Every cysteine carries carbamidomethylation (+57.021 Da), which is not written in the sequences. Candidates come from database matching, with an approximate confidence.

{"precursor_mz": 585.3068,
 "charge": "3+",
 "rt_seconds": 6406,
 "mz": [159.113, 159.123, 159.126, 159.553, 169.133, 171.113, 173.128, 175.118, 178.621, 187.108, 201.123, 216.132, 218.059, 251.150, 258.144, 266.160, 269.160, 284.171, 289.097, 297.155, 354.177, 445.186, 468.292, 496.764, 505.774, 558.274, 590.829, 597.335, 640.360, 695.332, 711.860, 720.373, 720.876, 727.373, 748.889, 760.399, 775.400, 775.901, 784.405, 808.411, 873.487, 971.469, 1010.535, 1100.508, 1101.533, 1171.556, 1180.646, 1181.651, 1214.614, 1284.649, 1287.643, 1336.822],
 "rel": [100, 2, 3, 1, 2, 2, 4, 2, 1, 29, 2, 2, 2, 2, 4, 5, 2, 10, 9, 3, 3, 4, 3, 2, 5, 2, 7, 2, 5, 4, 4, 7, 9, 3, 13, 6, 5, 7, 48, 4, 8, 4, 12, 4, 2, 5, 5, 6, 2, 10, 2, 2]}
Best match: SVAGCVGIHLYEALHK [0.99]
Theoretical neutral mass: 1752.8981 Da | Precursor mass error: +0.3 ppm | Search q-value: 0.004 | Protein: OsmC family peroxiredoxin (aq_1515, O67481) | Cleavage: one end was not made by the enzyme | Residues the ladder does not order: S1-V2, G7-I8, A13-L14, H15-K16
Explained peaks:
159.11  a2
171.11  int VA
187.11  b2
218.06  int GC
251.15  int IH
258.14  b3
266.16  y2-H2O
284.17  y2
289.10  int AGC
297.16  b4-H2O
468.29  y4
496.76  y8-H2O^2
505.77  y8^2
590.83  y10^2
597.34  y5
640.36  y11^2
711.86  y12-NH3^2
720.37  y12^2
720.88  y12^2 iso1
748.89  y13^2
760.40  y6
775.40  y14-H2O^2
775.90  y14-H2O^2 iso1
784.41  y14^2
873.49  y7
1010.54  y8
1180.65  y10
1181.65  y10 iso1

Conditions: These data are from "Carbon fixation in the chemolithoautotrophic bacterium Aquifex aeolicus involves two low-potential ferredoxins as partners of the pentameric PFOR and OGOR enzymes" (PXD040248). This one is from Aquifex aeolicus. Cells lysed, total soluble and membrane proteins solubilised in 5% SDS, trypsin digested on S-Trap micro columns; nano-LC C18 (EASY-spray) on Q Exactive Plus, top-10 data-dependent acquisition, Proteome Discoverer/Sequest search. Sample details: strain: VF5; material: cells; medium: SME mineral medium with H2/CO2 and thiosulfate; time: late exponential phase; extract: soluble fraction. Enzyme: trypsin. Peptide fragmentation: HCD.